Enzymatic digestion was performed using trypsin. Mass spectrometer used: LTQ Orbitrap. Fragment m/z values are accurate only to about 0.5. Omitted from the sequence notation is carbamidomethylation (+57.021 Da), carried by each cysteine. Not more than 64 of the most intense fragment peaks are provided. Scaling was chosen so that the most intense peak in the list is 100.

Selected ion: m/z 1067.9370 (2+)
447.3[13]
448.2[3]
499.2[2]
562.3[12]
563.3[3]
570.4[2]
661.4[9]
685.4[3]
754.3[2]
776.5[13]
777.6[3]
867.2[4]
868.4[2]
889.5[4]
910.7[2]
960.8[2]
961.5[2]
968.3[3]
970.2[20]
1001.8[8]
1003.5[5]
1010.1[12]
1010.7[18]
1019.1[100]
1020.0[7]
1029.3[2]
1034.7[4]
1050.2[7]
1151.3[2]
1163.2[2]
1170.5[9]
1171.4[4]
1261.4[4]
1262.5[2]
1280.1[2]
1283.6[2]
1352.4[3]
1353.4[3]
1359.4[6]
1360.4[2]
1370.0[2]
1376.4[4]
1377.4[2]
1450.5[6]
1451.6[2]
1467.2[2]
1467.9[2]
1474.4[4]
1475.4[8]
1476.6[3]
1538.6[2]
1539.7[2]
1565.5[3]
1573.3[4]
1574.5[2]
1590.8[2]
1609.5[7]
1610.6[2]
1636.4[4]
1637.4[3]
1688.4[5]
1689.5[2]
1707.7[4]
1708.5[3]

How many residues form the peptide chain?
Peptide length = 19 residues.

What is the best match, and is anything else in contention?
AQEVAADS(ph)LS(ph)NLDVDGQSR [very high]

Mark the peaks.
y4: 447.3
y4 M+1: 448.2
b5: 499.2
y5: 562.3
y5 M+1: 563.3
b6: 570.4
y6: 661.4
b7: 685.4
b8-98: 754.3
y7: 776.5
y7 M+1: 777.6
y8: 889.5
y9: 1003.5
p-98(2+): 1019.1
y10: 1170.5
y10 M+1: 1171.4
b12-98: 1261.4
b12-98 M+1: 1262.5
b12: 1359.4
b12 M+1: 1360.4
b13-98: 1376.4
b13-98 M+1: 1377.4
y12: 1450.5
y12 M+1: 1451.6
b13: 1474.4
b14-98: 1475.4
b14-98 M+1: 1476.6
y14-98: 1538.6
y14-98 M+1: 1539.7
y13: 1565.5
b15-98: 1590.8
y15-98: 1609.5
y15-98 M+1: 1610.6
y15: 1707.7
y15 M+1: 1708.5

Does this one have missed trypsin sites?
It has none.

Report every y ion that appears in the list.
y4, y5, y6, y7, y8, y9, y10, y12, y13 and y15.

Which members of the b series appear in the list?
b5, b6, b7, b12 and b13.